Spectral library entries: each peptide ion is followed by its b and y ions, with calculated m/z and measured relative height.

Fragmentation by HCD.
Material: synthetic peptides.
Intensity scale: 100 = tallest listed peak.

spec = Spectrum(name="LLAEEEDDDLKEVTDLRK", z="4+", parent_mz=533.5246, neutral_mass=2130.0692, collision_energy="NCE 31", m_z=np.array([147.113,208.653,227.175,298.213,316.690,366.224,367.892,406.235,416.298,427.255,430.745,444.577,482.919,494.793,531.325,551.335,568.948,608.848,611.962,632.373,635.641,636.304,666.362,673.336,723.875,731.441,788.397,852.918,860.484,917.439,952.958,988.579]), intensity=np.array([12,8,62,11,5,7,4,2,30,2,3,3,5,6,9,15,6,11,9,26,25,23,42,9,31,9,47,100,13,28,11,5]), ion=["y1","y3 2+","b2","b3","y5 2+","y6 2+","y9 3+","y10 3+","y3","b4","y7 2+","y11 3+","y12 3+","y8 2+","y4","y9 2+","y14 3+","y10 2+","y15 3+","y5","y16 3+","b11 2+","y11 2+","y17 3+","y12 2+","y6","y13 2+","y14 2+","y7","y15 2+","y16 2+","y8"])

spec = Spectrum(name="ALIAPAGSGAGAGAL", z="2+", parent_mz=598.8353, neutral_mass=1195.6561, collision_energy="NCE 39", m_z=np.array([132.102,185.128,203.139,260.160,298.213,331.198,369.250,388.219,459.256,466.302,537.340,603.310,660.331,681.393,731.368,738.414,809.452,828.421,866.473,899.458,994.532]), intensity=np.array([67,100,20,5,71,1,13,2,1,2,1,1,2,1,1,4,1,5,5,2,1]), ion=["y1","b2","y2","y3","b3","y4","b4","y5","y6","b5","b6","y8","y9","b8","y10","b9","b10","y11","b11","y12","b13"])

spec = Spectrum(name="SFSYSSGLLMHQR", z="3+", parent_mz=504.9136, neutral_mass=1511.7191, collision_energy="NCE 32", m_z=np.array([175.119,220.622,235.108,286.142,303.178,322.140,342.684,399.226,427.737,440.236,471.253,514.769,571.277,596.301,639.817,684.361,713.351,797.445,854.466,941.499,1028.531]), intensity=np.array([24,4,51,4,22,13,14,4,14,45,26,65,65,23,45,100,5,12,31,28,37]), ion=["y1","y3 2+","b2","y4 2+","y2","b3","y5 2+","y6 2+","y7 2+","y3","y8 2+","y9 2+","y4","y10 2+","y11 2+","y5","y12 2+","y6","y7","y8","y9"])